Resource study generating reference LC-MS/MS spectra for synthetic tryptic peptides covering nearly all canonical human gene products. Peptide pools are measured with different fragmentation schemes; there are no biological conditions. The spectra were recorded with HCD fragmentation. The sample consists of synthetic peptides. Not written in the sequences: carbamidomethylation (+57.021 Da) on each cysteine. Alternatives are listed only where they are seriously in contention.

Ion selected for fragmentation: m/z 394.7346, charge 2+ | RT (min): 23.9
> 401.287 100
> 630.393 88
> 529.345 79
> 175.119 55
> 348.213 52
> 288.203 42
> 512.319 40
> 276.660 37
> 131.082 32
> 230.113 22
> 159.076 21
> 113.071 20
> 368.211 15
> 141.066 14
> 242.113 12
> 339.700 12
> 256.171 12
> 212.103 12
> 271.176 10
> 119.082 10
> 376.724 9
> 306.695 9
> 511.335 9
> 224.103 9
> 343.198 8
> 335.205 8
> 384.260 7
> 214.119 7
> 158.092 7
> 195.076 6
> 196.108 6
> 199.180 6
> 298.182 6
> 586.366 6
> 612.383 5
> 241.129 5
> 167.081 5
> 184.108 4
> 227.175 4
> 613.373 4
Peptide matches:
- GTTQLLR [0.99]
Modified residues: none; Molecular formula: C33H61N11O11; Calculated mass: 787.4552 Da; Precursor mass error: -0.7 ppm; Measured neutral mass: 787.455 Da
Fragment assignments:
131.08 a2
141.07 b2-H2O
158.09 y1-NH3
159.08 b2
175.12 y1
199.18 internal LL-CO
212.10 internal TQ-H2O
227.18 internal LL
230.11 internal TQ
242.11 b3-H2O
271.18 y2-NH3
288.20 y2
306.70 y5-H2O²⁺
343.20 internal TQL
384.26 y3-NH3
401.29 y3
511.34 y4-H2O
512.32 y4-NH3
529.35 y4
612.38 y5-H2O
630.39 y5